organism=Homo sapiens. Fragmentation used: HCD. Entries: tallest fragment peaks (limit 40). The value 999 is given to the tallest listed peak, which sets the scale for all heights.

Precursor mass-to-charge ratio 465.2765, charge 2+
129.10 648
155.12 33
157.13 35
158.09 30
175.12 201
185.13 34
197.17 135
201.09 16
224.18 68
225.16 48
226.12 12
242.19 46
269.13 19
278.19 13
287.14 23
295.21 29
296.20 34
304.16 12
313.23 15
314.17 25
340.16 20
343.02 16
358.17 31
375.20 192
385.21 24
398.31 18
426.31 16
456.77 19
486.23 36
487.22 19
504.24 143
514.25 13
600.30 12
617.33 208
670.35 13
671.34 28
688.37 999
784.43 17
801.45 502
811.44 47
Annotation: 175.12 = y1 +R, 304.16 = y2 +E, 375.20 = y3 +A, 504.24 = y4 +E, 617.33 = y5 +I, 688.37 = y6 +A, 801.45 = y7 +L, 242.19 = b2 +KL, 313.23 = b3 +A, 426.31 = b4 +I, 158.09 = y1-NH3, 287.14 = y2-NH3, 358.17 = y3-NH3, 486.23 = y4-H2O, 487.22 = y4-NH3, 600.30 = y5-NH3, 670.35 = y6-H2O, 671.34 = y6-NH3, 784.43 = y7-NH3, 224.18 = b2-H2O, 225.16 = b2-NH3, 295.21 = b3-H2O, 296.20 = b3-NH3, 398.31 = a4, 456.77 = precursor-NH3++, 157.13 = int LA-CO, 185.13 = int LA, 201.09 = int EA, 314.17 = int AIE, 385.21 = int AIEA
Rank 1: KLAIEAER
Reliability: confident
Monoisotopic mass: 928.5342 Da
Intensity explained: 75%
From protein: Coiled-coil domain-containing protein 50 (CCDC50, Q8IVM0)
Residues: 94-101